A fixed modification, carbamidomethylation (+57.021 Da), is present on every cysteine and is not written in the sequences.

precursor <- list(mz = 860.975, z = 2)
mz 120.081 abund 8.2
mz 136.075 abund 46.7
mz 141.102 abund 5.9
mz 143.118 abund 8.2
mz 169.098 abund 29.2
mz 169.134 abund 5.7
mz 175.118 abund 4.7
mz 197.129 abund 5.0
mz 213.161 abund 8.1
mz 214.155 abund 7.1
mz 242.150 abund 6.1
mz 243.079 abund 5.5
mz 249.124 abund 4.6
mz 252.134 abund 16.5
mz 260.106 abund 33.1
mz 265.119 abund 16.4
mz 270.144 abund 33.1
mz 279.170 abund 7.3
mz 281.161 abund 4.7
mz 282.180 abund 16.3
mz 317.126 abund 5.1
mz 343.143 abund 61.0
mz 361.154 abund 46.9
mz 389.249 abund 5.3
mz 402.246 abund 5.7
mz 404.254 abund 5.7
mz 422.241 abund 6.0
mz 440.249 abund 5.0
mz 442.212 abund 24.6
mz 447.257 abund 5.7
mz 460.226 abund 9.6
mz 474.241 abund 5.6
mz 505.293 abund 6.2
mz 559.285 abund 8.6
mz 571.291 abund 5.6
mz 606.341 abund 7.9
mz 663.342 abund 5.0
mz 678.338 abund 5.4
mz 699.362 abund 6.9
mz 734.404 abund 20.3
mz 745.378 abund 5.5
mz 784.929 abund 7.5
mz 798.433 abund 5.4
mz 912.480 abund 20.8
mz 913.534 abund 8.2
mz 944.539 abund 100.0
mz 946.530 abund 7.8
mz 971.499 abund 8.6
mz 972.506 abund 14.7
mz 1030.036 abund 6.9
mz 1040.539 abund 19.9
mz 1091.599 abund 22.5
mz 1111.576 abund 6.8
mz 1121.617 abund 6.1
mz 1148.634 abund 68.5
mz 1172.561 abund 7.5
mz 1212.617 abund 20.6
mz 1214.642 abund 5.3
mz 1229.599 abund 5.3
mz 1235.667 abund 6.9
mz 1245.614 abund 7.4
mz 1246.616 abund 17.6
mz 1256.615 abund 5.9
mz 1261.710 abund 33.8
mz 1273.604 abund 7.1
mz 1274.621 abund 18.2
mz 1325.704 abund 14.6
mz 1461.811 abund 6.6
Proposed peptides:
  VCTVIGFPLGATTSAVK (confidence 90%)
Intensity explained: 48%
Protein's organism: Streptococcus mutans
Precursor neutral mass: 1719.935 Da
Order not shown by the fragments: V1-C2, P8-L9, G10-A11, S14-K17
Peak identities: [(120.08, "imm. F"), (213.16, "internal VI"), (242.15, "internal LGA"), (260.11, "b2+"), (343.14, "b3-H2O+"), (361.15, "b3+"), (404.25, "y4+"), (440.25, "internal PLGAT"), (442.21, "b4-H2O+"), (460.23, "b4+"), (474.24, "internal CTVI"), (505.29, "y5+"), (606.34, "y6+"), (734.40, "y8+"), (944.54, "y10+"), (1091.60, "y11+"), (1148.63, "y12+"), (1261.71, "y13+"), (1461.81, "y15+")]

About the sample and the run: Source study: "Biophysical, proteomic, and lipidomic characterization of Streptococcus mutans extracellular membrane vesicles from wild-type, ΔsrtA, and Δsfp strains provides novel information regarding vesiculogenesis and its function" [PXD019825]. Species: Streptococcus mutans serotype C. The sample: material: cytoplasmic membrane; medium: Terleckyj defined medium; genotype: srtA deletion. Proteins were proteolysed with trypsin. The instrument was Q Exactive HF.